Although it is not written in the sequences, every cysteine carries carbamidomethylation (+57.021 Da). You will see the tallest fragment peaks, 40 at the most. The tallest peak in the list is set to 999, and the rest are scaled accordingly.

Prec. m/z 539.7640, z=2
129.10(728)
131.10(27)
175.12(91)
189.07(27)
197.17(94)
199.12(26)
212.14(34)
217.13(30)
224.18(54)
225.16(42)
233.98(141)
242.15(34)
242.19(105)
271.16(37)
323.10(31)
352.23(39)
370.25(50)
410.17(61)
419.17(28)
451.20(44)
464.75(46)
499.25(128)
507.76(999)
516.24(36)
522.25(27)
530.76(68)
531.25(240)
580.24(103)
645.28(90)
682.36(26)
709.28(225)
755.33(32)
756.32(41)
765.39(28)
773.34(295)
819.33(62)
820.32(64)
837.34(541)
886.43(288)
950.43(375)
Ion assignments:
ion	m/z
y1+	175.12
b2-H2O+	224.18
b2-NH3+	225.16
int LQ	242.15
b2+	242.19
b3-H2O+	352.23
b3+	370.25
y6-H2O++	410.17
y6++	419.17
y3+	451.20
p-CH4SO++	507.76
y4-CH4SO+	516.24
p-H2O++	530.76
p-NH3++	531.25
y4+	580.24
y5-CH4SO+	645.28
y5+	709.28
y6-CH4SO+	773.34
y6-H2O+	819.33
y6-NH3+	820.32
y6+	837.34
y7-CH4SO+	886.43
y7+	950.43
Best hit: KLQEEM[Oxidation]ER (confidence 0.99)
Bonds covered: 6 of 7

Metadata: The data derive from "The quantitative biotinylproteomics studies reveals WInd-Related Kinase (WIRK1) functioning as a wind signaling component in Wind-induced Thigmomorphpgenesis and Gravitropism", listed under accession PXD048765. Sample species: Arabidopsis thaliana. Recorded for this sample: material: aerial parts; treatment: wind 4 m/s for 5 min; genotype: MKK1-TurboID transgenic. Instrument for these spectra: Orbitrap Fusion Lumos.